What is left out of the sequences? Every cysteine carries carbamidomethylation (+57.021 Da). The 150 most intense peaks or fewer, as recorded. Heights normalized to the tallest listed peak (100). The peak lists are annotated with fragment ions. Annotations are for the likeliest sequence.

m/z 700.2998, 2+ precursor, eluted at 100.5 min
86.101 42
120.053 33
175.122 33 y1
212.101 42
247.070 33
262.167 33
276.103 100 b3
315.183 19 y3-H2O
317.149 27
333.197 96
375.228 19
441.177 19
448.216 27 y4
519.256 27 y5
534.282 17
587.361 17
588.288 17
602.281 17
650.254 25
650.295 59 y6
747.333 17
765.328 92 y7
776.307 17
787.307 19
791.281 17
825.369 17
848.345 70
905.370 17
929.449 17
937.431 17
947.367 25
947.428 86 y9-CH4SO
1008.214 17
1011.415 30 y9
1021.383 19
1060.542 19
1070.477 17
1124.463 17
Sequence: GAM(ox)IVM(ox)DMADSAR
Reliability: very strong
Competing matches: nothing close
PTMs: oxidation on M3 and oxidation on M6
Formula: C54H94N16O21S3
Calculated monoisotopic mass: 1398.5942 Da
Precursor mass error: -6.5 ppm
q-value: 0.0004
From protein: Flagellin B (flaB, Q07911)
Location: 423-435
Order taken from the database: G1-M3, V5-M6, D10-A12

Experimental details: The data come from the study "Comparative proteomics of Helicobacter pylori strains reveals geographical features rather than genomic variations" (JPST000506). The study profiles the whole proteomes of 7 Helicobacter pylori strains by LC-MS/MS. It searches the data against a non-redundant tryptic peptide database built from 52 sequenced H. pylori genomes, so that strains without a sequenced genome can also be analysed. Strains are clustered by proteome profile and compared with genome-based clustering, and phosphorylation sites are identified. Conditions of this sample: organism: Helicobacter pylori. enzyme=trypsin.